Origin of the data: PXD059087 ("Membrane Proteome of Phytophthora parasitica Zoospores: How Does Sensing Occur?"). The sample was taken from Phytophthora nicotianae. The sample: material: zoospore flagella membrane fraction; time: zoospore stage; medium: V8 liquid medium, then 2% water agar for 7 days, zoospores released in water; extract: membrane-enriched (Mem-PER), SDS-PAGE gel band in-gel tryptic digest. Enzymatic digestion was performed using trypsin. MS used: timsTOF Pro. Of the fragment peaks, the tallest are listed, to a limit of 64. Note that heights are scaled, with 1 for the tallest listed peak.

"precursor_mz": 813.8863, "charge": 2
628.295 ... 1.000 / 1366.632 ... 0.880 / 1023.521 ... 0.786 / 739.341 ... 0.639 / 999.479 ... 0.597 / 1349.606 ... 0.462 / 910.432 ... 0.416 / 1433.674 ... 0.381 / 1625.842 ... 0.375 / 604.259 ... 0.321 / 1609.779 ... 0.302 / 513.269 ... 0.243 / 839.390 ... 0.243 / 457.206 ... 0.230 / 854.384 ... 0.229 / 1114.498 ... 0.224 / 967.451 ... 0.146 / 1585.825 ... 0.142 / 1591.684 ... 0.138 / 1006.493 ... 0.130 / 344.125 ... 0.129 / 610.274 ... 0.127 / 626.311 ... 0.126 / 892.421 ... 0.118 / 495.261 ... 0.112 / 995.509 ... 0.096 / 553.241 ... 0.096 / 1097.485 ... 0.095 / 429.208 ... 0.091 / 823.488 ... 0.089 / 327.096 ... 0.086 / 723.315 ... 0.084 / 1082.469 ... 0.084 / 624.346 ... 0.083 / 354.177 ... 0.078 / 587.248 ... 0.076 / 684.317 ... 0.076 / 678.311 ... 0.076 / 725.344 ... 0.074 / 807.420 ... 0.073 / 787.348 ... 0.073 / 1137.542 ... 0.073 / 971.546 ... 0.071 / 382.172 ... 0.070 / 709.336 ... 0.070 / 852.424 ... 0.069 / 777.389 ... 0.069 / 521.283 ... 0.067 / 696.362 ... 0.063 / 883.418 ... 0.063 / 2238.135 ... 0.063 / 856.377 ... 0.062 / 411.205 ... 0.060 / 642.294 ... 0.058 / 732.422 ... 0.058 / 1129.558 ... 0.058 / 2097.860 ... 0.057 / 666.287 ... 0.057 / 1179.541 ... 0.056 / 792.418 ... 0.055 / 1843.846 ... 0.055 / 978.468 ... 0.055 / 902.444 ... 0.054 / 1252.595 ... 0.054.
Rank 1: EGVNLDPNAINNDIE - almost certain, 99%
Modifications: none | Error: +2.9 ppm | Explained intensity: 55% | Precursor neutral mass: 1625.758 Da | Termini: one end was not made by the enzyme
Peak identities:
604.259	y5
999.479	y9
1114.498	y10
513.269	b5
628.295	b6
725.344	b7
839.390	b8
910.432	b9
1023.521	b10
1137.542	b11
1366.632	b13
1097.485	y10-NH3
382.172	b4-H2O
495.261	b5-H2O
610.274	b6-H2O
892.421	b9-H2O
1006.493	b10-NH3
1349.606	b13-NH3
457.206	int(INND)